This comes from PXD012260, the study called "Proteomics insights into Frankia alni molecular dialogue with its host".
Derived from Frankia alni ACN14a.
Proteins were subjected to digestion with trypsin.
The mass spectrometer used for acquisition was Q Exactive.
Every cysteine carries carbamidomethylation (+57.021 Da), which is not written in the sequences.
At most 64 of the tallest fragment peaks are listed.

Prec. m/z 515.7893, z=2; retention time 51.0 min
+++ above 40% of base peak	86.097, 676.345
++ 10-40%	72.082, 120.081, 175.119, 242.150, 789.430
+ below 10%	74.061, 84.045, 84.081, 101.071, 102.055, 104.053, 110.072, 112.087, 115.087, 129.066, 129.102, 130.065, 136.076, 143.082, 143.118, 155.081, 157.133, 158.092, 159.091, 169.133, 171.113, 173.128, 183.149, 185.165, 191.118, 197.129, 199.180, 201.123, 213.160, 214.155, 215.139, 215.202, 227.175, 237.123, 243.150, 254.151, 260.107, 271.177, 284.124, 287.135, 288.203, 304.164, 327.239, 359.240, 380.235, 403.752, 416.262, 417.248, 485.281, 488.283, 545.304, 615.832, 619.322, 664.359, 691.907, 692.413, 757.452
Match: AGILGMALER
How sure: 99%
Runners-up: none close
Modifications: none
Molecular formula: C44H79N13O13S
Calculated mass: 1029.5641 Da
Precursor mass error: -0.1 ppm
Explained intensity: 65%
Bond coverage: 8 of 9
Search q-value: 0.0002
From protein: TetR-family transcriptional regulator (FRAAL1425, Q0RQU0)
Position in protein: 156-165
Precursor neutral mass: 1029.564 Da
Order not fixed by the main ion series: A1-G2
Interpreted peaks:
| m/z | ion |
|---|---|
| 86.097 | L/I immonium |
| 676.345 | y6 |
| 789.430 | y7 |
| 175.119 | y1 |
| 242.150 | b3 |
| 619.322 | y5 |
| 488.283 | y4 |
| 171.113 | int(GI) |
| 199.180 | int(IL-CO) |
| 143.118 | int(GI-CO) |
| 104.053 | M immonium |
| 102.055 | E immonium |
| 129.066 | b2 |
| 214.155 | a3 |
| 417.248 | y3 |
| 158.092 | y1-NH3 |
| 101.071 | a2 |
| 84.045 | E-H2O immonium |
| 112.087 | R-NH3 immonium |
| 227.175 | int(IL) |
| 304.164 | y2 |
| 260.107 | int(GMA) |
| 287.135 | y2-NH3 |